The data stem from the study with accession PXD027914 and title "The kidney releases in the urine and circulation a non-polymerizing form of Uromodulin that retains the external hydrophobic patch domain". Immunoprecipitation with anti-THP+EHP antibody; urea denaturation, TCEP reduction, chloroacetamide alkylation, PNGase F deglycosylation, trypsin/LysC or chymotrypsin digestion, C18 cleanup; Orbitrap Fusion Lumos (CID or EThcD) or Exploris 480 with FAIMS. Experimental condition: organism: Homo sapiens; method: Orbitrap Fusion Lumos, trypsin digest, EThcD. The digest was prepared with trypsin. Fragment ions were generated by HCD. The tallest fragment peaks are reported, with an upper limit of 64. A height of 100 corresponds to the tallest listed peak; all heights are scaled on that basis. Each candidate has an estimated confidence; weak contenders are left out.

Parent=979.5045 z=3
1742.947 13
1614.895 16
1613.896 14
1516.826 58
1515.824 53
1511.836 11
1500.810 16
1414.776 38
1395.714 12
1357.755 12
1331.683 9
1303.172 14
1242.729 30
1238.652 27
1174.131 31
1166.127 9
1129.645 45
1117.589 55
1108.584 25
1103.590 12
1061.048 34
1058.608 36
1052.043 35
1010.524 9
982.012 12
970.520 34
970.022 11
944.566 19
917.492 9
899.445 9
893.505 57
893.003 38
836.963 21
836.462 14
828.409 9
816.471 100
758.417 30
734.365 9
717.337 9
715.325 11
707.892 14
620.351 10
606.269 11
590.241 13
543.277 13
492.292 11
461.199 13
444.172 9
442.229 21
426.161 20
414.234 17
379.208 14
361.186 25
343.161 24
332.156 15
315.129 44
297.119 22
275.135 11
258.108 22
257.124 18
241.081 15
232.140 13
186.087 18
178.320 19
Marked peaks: 275.135: y2, 332.156: y3, 461.199: y4, 590.241: y5, 1166.127: y23^2, 361.186: b3, 606.269: b5, 734.365: b6, 1511.836: b14, 917.492: b18^2, 982.012: b19^2, 1010.524: b20^2, 1061.048: b21^2, 1117.589: b22^2, 1174.131: b23^2, 1238.652: b24^2, 1303.172: b25^2, 1331.683: b26^2, 1395.714: b27^2, 257.124: y2-H2O, 258.108: y2-NH3, 315.129: y3-NH3, 444.172: y4-NH3, 899.445: y8-H2O, 717.337: b6-NH3, 1052.043: b21-H2O^2, 1108.584: b22-H2O^2, 186.087: internal GGA
Likeliest peptide: VFNMNKPGALLNIVHGGAEGTLIEEGQQ - very high
Calculated mass: 2935.4862 Da
Error: +1.9 ppm
Matched intensity: 37%
Backbone bonds with an ion: 14 of 27
Neutral mass: 2935.492 Da
Order not shown by the fragments: V1-N3, M4-N5, P7-V14, H15-A18